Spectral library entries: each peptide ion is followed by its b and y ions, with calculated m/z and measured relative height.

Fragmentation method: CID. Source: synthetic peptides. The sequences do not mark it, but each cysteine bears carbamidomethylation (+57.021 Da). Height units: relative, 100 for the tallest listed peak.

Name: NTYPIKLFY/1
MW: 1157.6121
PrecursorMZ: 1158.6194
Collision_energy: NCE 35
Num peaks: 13
329.150 1 y2
379.161 3 b3
442.234 1 y3
476.214 3 b4
570.329 26 y4
589.298 5 b5
683.413 2 y5
717.393 9 b6
780.465 77 y6
830.477 84 b7
943.529 25 y7
977.545 100 b8
1044.576 5 y8

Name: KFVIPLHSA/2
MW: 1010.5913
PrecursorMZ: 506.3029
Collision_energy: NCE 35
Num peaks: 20
177.087 4 y2
214.119 1 y4²⁺
276.171 13 b2
293.192 1 b5²⁺
314.146 14 y3
319.187 1 y6²⁺
375.239 10 b3
418.263 55 b7²⁺
427.230 6 y4
442.255 7 y8²⁺
461.779 70 b8²⁺
488.323 93 b4
524.283 100 y5
585.376 2 b5
637.367 31 y6
698.460 32 b6
736.435 42 y7
835.519 15 b7
883.504 95 y8
922.551 1 b8

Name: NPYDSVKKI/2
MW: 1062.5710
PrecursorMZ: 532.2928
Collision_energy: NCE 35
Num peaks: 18
212.103 11 b2
244.184 2 y4²⁺
260.197 29 y2
375.166 25 b3
388.292 13 y3
426.745 73 y7²⁺
466.745 100 b8²⁺
475.271 49 y8²⁺
487.360 24 y4
490.193 21 b4
574.392 25 y5
577.225 2 b5
676.294 13 b6
689.419 23 y6
804.389 9 b7
852.483 18 y7
932.484 6 b8
949.535 6 y8

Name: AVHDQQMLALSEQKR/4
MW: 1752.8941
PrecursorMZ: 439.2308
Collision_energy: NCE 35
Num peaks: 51
144.429 1 y3³⁺
154.589 1 b3²⁺
171.113 1 b2
175.119 1 y1
187.443 1 y4³⁺
212.103 1 b4²⁺
216.140 1 y3²⁺
216.454 1 y5³⁺
254.149 1 y6³⁺
276.132 3 b5²⁺
277.828 1 y7³⁺
280.661 1 y4²⁺
303.214 1 y2
308.172 1 b3
315.522 7 y8³⁺
324.177 5 y5²⁺
340.162 8 b6²⁺
359.202 19 y9³⁺
380.719 15 y6²⁺
401.889 3 y10³⁺
405.682 15 b7²⁺
416.238 49 y7²⁺
423.199 8 b4
431.272 18 y3
444.575 1 y11³⁺
462.224 6 b8²⁺
472.780 100 y8²⁺
497.742 1 b9²⁺
527.268 1 b14³⁺
528.603 2 y13³⁺
538.300 48 y9²⁺
551.257 6 b5
554.284 1 b10²⁺
560.315 1 y4
561.626 1 y14³⁺
597.800 1 b11²⁺
602.329 4 y10²⁺
647.347 2 y5
662.322 1 b12²⁺
666.359 2 y11²⁺
679.316 9 b6
726.351 1 b13²⁺
760.431 1 y6
790.398 1 b14²⁺
792.402 1 y13²⁺
810.356 5 b7
831.468 1 y7
923.440 1 b8
944.552 1 y8
994.477 1 b9
1107.562 1 b10